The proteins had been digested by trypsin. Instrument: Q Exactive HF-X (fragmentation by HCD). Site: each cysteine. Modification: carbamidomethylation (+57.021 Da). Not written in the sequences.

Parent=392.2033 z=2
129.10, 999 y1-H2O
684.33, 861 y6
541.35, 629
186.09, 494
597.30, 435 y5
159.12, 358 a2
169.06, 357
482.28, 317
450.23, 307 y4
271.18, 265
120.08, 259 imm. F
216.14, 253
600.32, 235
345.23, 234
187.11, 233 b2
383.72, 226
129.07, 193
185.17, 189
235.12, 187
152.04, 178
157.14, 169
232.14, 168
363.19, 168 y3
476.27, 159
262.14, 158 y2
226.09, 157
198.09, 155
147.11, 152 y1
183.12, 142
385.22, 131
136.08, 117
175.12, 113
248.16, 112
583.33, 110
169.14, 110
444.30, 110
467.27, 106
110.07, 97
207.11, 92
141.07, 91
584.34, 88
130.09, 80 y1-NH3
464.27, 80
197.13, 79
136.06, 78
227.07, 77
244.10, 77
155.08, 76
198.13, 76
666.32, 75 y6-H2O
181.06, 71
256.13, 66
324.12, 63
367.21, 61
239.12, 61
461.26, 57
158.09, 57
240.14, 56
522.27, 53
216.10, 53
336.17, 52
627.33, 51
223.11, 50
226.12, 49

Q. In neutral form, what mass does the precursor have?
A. It comes to 782.392 Da, via (m/z − 1.00728) × 2.

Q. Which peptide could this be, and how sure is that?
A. VSFSTDK
Conf.: secure

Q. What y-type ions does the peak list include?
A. y1, y2, y3, y4, y5 and y6.

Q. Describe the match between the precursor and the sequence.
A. Error +14.0 ppm vs. calculated m/z 392.1978.